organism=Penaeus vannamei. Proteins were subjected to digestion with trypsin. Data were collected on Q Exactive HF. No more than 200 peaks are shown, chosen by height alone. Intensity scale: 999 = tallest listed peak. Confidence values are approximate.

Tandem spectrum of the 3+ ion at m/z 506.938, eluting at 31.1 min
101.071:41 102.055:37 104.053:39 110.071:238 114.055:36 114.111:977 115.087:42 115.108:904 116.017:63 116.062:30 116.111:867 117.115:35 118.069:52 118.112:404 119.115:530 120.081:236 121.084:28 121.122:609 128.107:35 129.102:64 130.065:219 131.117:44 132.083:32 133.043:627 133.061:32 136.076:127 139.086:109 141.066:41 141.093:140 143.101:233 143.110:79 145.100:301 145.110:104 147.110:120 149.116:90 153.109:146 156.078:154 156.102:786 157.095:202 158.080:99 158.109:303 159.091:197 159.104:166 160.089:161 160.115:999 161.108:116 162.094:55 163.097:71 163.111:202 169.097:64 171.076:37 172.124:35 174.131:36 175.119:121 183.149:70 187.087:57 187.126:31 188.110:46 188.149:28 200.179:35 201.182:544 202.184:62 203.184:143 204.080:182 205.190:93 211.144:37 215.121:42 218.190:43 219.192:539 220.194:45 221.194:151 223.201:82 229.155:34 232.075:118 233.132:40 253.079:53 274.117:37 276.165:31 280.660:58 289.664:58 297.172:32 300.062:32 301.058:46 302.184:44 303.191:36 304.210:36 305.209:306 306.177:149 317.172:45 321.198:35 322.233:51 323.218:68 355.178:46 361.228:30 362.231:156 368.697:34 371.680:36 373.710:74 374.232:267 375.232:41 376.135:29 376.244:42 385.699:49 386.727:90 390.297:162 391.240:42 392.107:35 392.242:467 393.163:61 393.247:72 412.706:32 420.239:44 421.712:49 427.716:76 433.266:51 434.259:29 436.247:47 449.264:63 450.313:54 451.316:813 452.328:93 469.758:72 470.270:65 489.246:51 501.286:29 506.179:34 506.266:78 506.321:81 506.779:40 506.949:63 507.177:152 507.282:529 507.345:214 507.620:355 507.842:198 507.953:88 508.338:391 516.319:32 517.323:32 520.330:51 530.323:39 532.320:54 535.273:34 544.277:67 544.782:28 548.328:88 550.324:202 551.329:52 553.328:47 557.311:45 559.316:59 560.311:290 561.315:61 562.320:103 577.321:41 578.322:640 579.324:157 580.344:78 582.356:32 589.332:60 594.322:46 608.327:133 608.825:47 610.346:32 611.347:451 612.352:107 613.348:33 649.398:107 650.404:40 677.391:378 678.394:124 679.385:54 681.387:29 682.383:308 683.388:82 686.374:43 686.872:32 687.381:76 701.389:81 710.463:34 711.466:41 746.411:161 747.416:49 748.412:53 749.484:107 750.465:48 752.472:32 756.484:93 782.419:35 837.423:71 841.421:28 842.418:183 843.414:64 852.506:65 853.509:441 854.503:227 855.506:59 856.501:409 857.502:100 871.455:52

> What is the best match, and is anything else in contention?
(itraq8)-SWVC(cam)AC(cam)K(itraq8), near certain, 99%

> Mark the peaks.
tag reporter = 114.111, tag reporter = 115.108, tag reporter = 116.111, tag reporter = 117.115, tag reporter = 118.112, tag reporter = 119.115, tag reporter = 121.122, imm C(cam) = 133.043, imm W = 159.091, cleaved tag = 305.209, y2^2+ = 306.177, int(C(cam)AC(cam)) = 392.107, b1 = 392.242, b1 iso1 = 393.247, y4^2+ = 421.712, y1 = 451.316, a2 = 550.324, a2 iso1 = 551.329, b2-18 = 560.311, b2-18 iso1 = 561.315, b2 = 578.322, b2 iso1 = 579.324, y2-17 = 594.322, y2 = 611.347, y2 iso1 = 612.352, a3 = 649.398, a3 iso1 = 650.404, b3 = 677.391, b3 iso1 = 678.394, y3 = 682.383, y3 iso1 = 683.388, b4 = 837.423, y4 = 842.418